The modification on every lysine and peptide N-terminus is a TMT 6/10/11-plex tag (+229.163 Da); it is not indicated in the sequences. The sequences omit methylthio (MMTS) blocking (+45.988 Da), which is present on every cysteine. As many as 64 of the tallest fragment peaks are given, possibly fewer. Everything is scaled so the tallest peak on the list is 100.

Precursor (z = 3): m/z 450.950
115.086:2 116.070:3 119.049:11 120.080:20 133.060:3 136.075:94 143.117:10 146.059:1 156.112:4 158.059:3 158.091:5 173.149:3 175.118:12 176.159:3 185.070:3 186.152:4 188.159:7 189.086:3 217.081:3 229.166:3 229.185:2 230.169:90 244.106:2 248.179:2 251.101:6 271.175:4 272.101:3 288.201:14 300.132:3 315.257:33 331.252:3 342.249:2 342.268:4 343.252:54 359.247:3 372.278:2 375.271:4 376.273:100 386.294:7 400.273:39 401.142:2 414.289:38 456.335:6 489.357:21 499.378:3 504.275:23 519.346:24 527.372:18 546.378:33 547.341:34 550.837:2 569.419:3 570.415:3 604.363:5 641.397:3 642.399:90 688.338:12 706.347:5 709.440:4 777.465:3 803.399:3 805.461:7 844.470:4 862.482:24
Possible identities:
#1 LAIDYGIK - 75%
#2 LALDYGIK - 25%
Neutral mass: 1349.828 Da
What each peak is, taking the likeliest candidate: immonium Y 136.075 | tag ion 230.169 | a1 315.257 | b1 343.252 | y1-NH3 359.247 | y1 376.273 | a2 386.294 | b2 414.289 | y2 489.357 | a3 499.378 | b3 527.372 | y3 546.378 | b4 642.399 | y4 709.440 | a5 777.465 | b5 805.461 | b6-H2O 844.470 | b6 862.482

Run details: The study's record names Mus musculus and Rattus norvegicus. Cleaved with trypsin. What were the spectra measured on? Q Exactive HF.